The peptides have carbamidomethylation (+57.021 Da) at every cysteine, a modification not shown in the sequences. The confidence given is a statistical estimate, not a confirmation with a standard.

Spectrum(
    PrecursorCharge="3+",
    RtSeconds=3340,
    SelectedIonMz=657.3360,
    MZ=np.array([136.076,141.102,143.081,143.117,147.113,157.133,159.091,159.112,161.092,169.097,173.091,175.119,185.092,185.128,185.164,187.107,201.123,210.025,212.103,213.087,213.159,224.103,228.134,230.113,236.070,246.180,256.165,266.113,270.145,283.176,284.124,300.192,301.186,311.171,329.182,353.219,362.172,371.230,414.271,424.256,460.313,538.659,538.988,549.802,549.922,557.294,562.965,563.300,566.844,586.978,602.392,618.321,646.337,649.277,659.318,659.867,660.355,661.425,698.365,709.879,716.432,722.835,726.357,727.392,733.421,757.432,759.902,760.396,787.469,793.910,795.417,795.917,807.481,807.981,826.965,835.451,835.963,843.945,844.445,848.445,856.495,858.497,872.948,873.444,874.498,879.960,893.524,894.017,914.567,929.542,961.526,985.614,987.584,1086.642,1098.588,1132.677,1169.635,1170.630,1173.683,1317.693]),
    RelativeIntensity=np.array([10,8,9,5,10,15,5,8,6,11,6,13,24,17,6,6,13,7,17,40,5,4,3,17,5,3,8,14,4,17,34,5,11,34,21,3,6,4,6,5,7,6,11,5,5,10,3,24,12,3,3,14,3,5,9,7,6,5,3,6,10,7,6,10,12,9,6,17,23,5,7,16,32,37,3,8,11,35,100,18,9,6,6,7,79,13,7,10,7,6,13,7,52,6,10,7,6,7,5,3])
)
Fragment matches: [(175.119, "y1"), (733.421, "y7"), (848.445, "y8"), (961.526, "y9"), (1098.588, "y10"), (549.802, "y10++"), (1169.635, "y11"), (759.902, "y14++"), (795.417, "y15++"), (843.945, "y16++"), (562.965, "y16+++"), (213.087, "b2"), (284.124, "b3"), (266.113, "b3-H2O"), (185.092, "a2"), (1170.630, "y11 13C")]
Assignment: DPAPATTFAHLDGTTVLSR (prob. 99%)
PTMs: none
Molecular formula: C86H136N24O29
Calculated monoisotopic mass: 1968.9905 Da
Precursor error: -2.2 ppm
Explained intensity: 20%
Backbone bonds with an ion: 10 of 18
From protein: ATP synthase subunit beta (atpD, P26527)
Position in protein: 326-344
Protein's organism: Synechocystis sp.
Peptide ends: one end was not made by the enzyme

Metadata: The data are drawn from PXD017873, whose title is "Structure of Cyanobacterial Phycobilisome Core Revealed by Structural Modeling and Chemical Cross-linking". The sample comes from Synechocystis sp. PCC 6803 substr. GT-S. Recorded for this sample: treatment: BS3 chemical cross-linking. For digestion, trypsin was used. Which instrument? Q Exactive HF.